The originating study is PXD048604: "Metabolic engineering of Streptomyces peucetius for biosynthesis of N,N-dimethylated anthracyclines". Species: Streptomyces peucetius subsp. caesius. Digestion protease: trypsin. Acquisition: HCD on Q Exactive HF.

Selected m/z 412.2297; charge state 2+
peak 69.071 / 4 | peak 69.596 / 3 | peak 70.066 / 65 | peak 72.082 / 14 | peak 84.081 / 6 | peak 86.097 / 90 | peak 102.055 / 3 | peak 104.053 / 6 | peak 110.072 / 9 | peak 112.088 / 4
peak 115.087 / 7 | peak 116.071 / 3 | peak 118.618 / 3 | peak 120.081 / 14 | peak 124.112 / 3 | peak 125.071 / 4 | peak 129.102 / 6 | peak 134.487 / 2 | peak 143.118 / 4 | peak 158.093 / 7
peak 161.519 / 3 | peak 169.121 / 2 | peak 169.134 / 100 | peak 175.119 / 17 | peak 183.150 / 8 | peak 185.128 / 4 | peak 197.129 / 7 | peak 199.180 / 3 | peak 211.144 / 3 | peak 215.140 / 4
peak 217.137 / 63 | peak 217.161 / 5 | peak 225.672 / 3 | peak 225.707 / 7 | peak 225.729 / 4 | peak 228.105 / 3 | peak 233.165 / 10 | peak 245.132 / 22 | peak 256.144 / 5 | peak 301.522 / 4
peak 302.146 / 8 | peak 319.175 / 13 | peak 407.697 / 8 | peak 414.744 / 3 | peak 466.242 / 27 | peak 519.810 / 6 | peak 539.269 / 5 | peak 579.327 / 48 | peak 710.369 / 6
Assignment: LMLFSGR - very high, 99%
PTMs: none
Chemical formula: C37H62N10O9S
Monoisotopic mass: 822.4422 Da
Precursor error: +3.2 ppm
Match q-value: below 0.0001
Protein: Ribose-phosphate pyrophosphokinase (prs, A0ABY6I6D7)
Residues: 12-18
Species: Streptomyces peucetius
Peak annotations:
* 86.097 = imm L/I
* 104.053 = imm M
* 112.088 = imm R-NH3
* 120.081 = imm F
* 158.093 = y1-NH3
* 175.119 = y1
* 217.137 = a2
* 245.132 = b2
* 302.146 = y3-NH3
* 319.175 = y3
* 466.242 = y4
* 579.327 = y5
* 710.369 = y6